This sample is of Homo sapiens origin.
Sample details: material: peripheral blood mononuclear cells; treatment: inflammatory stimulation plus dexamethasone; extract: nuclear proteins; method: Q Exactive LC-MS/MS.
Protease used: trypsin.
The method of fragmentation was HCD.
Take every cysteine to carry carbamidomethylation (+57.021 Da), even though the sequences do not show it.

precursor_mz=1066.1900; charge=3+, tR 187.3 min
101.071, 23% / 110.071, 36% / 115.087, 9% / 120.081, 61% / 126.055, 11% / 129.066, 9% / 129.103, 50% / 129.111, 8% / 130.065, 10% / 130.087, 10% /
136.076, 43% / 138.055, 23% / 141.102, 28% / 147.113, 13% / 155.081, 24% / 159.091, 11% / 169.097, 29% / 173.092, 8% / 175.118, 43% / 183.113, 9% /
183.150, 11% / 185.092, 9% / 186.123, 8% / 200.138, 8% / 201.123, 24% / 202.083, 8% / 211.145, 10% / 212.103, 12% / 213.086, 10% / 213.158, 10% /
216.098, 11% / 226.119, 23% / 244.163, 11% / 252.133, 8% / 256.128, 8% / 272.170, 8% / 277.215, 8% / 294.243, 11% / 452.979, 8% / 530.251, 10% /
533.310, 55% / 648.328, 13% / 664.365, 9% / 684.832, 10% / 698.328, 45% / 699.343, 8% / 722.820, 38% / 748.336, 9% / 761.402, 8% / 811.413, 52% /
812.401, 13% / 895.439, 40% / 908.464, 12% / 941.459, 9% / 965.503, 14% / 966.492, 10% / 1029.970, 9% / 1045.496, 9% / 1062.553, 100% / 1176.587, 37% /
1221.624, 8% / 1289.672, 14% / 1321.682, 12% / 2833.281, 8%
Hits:
1. PASSFAHIPNYSNFSSQAINPGFLDSGTIR with an M+1 precursor - fairly high, 85%
2. other - very low, 15%
Bonds covered: 13 of 29; Species: Homo sapiens; Neutral mass: 3195.548 Da (M+1 peak); Order not fixed by the main ion series: P1-A2, S4-H7, N10-A18, G22-F23, S26-I29
Assigned peaks:
101.071  Q immonium
110.071  H immonium
120.081  F immonium
136.076  Y immonium
141.102  a2
155.081  internal PG
169.097  b2
175.118  y1
183.150  internal IP-CO
186.123  y3-H2O^2
202.083  internal SN
211.145  internal IP
212.103  internal PN
216.098  internal SQ
256.128  b3
533.310  y5
648.328  y6
684.832  b13-H2O^2
698.328  b7
761.402  y7
811.413  b8
908.464  b9
965.503  y9
1062.553  y10
1176.587  y11
1289.672  y12